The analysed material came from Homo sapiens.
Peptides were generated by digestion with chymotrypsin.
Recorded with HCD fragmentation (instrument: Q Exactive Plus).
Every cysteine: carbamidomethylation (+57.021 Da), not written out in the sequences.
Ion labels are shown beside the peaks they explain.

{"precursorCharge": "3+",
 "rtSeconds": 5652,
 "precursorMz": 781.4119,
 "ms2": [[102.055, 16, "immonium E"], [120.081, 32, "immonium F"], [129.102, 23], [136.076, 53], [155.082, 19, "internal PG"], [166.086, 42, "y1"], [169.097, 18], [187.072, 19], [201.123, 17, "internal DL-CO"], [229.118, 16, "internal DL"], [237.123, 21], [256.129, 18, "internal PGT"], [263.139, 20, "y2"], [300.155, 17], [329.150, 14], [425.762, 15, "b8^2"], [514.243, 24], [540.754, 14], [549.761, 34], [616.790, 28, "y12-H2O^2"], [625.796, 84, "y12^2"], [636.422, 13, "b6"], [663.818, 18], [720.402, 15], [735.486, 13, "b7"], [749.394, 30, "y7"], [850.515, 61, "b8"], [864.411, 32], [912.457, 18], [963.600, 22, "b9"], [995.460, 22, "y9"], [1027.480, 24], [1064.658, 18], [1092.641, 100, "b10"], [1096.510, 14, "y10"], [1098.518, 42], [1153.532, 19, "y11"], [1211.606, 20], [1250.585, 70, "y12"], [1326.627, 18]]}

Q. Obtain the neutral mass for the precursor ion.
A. The calculation (m/z − 1.00728) × 3 returns 2341.214 Da.

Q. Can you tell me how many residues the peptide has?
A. 22 amino acid residues.

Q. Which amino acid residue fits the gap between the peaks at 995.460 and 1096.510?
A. The match is threonine (T): gap 101.050, residue mass 101.048.

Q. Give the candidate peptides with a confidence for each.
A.
#1 VPRAVLVDLEPGTMDSVRSGPF - 99%

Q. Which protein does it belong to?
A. Tubulin beta-4A chain (TUBB4A, P04350), residues 60 to 81 (shared; other genes: 2).

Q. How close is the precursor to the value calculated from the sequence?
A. Theory gives m/z 781.4106; the error is then +1.6 ppm.

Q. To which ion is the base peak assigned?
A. Peak m/z 1092.641 -> b10: the first 10 residues (VPRAVLVDLE), charge 1+.

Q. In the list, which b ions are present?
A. b6, b7, b8, b9 and b10.